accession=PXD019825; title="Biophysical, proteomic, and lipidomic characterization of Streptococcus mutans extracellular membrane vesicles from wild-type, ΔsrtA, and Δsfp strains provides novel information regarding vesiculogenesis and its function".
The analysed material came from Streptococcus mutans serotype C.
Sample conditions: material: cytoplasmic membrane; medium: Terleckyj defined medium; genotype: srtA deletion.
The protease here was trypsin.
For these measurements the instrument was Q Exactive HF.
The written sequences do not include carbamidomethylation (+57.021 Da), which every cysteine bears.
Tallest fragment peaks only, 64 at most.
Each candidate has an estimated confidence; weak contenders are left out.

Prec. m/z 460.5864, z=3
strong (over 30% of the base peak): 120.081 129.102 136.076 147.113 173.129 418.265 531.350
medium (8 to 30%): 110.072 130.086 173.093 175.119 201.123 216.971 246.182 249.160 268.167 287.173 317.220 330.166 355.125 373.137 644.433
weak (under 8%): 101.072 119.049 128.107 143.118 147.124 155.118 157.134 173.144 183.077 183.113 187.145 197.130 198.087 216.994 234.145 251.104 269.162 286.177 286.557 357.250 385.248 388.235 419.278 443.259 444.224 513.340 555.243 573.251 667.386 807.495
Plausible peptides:
1. TVEAGDYLLTAVK - 99%
Mods: none
Formula: C62H102N14O21
Error: +2.2 ppm
Matched intensity: 68%
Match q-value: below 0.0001
Species: Streptococcus mutans
Observed mass: 1378.737 Da
Stretches of unproven order: T1-V2, A4-D6
Peak identities:
| m/z | ion |
|---|---|
| 136.076 | immonium Y |
| 173.129 | a(2) |
| 531.350 | y(5) |
| 147.113 | y(1) |
| 129.102 | y(1)-H2O |
| 418.265 | y(4) |
| 201.123 | b(2) |
| 268.167 | LTA-H2O internal |
| 246.182 | y(2) |
| 130.086 | y(1)-NH3 |
| 173.093 | TA internal |
| 317.220 | y(3) |
| 373.137 | EAGD internal |
| 644.433 | y(6) |
| 330.166 | b(3) |
| 513.340 | y(5)-H2O |
| 555.243 | b(6)-H2O |
| 286.177 | LTA internal |
| 573.251 | b(6) |
| 807.495 | y(7) |
| 183.113 | b(2)-H2O |